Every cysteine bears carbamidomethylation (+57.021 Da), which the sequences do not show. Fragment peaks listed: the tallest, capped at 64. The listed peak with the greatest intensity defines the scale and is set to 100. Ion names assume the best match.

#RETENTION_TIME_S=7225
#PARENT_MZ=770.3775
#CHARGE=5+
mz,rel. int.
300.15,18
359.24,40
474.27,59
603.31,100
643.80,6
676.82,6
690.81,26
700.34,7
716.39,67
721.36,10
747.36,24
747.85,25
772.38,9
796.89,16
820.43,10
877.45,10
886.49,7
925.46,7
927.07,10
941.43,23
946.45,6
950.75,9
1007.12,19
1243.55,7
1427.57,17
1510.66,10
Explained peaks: b3 (300.15); y3 (359.24); y4 (474.27); y5 (603.31); b12++ (690.81); y6 (716.39); b13++ (747.36); b13++ M+1 (747.85); b14++ (796.89); y8 (886.49); y16++ (925.46); b26+++ (1007.12); b11 (1243.55)
Best candidate: AIDITNHEDSFHLVYNEDEESRYALGILEDIAR
P(correct): 90%
Backbone bonds with an ion: 12 of 32 | Protein's organism: Streptococcus mutans | Neutral mass: 3846.851 Da | Stretches of unproven order: A1-D3, I4-F11, Y15-E17, D18-L25, I31-R33

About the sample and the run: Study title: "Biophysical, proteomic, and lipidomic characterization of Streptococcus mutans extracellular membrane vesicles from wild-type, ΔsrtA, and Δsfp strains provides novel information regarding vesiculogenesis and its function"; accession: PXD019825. Taxonomy: Streptococcus mutans serotype C. The sample: material: cytoplasmic membrane; medium: Terleckyj defined medium; genotype: srtA deletion. Protease used: trypsin. Spectra were acquired on Q Exactive HF.